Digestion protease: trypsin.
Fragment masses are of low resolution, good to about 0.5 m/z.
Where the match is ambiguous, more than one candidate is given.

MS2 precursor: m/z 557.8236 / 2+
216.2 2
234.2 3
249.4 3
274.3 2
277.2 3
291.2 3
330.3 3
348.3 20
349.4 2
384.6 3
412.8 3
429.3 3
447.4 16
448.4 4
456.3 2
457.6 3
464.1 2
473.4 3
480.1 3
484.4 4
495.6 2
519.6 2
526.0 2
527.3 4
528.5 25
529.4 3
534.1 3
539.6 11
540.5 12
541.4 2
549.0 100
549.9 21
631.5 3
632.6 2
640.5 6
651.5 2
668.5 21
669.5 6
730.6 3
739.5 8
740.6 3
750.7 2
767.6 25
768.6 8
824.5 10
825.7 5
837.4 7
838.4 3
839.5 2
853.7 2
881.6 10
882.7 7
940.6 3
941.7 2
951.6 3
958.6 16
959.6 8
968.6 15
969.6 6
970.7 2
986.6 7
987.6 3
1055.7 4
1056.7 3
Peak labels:
234.2,y2 +SK
291.2,y3 +G
348.3,y4 +G
447.4,y5 +V
631.5,y7 +AI
730.6,y8 +V
958.6,y10 +PM
484.4,b4
668.5,b6 +AI
767.6,b7 +V
824.5,b8 +G
881.6,b9 +G
968.6,b10 +S
216.2,y2-H2O
274.3,y3-NH3
330.3,y4-H2O
429.3,y5-H2O
651.5,b6-NH3
951.6,b10-NH3
456.3,a4
640.5,a6
739.5,a7
549.0,precursor-H2O^2
448.4,y5 iso1
669.5,b6 iso1
768.6,b7 iso1
825.7,b8 iso1
882.7,b9 iso1
959.6,y10 iso1
969.6,b10 iso1
Proposed peptides: {"RPMVAIVGGSK": "99%"}
Mods: none
Error: -0.2 ppm
Observed mass: 1113.633 Da
Order taken from the database: P2-M3, A5-I6